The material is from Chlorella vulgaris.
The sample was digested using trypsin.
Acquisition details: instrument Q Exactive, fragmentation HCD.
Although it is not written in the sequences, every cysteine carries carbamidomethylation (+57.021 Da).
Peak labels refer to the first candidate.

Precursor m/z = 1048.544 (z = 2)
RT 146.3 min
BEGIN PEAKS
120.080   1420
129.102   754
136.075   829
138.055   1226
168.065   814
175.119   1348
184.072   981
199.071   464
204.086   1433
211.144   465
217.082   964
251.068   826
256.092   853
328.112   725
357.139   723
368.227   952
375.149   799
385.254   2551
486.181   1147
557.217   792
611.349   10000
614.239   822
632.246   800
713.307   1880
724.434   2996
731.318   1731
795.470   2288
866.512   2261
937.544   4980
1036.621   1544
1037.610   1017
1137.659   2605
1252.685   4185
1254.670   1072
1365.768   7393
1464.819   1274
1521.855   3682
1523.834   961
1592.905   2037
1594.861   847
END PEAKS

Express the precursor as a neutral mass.
The m/z less the proton mass (1.00728), all multiplied by 2, is 2095.073 Da.

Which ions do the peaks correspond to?
175.119 y1, 385.254 y3, 611.349 y5, 724.434 y6, 795.470 y7, 866.512 y8, 937.544 y9, 1036.621 y10, 1137.659 y11, 1252.685 y12, 1365.768 y13, 1521.855 y15, 1592.905 y16, 375.149 b4, 632.246 b7, 731.318 b8, 368.227 y3-17, 256.092 b3-18, 357.139 b4-18, 486.181 b5-18, 557.217 b6-18, 614.239 b7-18, 713.307 b8-18, 199.071 internal TD-18, 211.144 internal IP, 217.082 internal TD

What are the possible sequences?
- GTDTEAGVLDTVAAAIPEPLR, probability 0.99

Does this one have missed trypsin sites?
Missed cleavages: none.

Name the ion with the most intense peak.
Peak at m/z 611.349, assigned y5: the last 5 residues (PEPLR), charge 1+.

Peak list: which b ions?
b4, b7 and b8.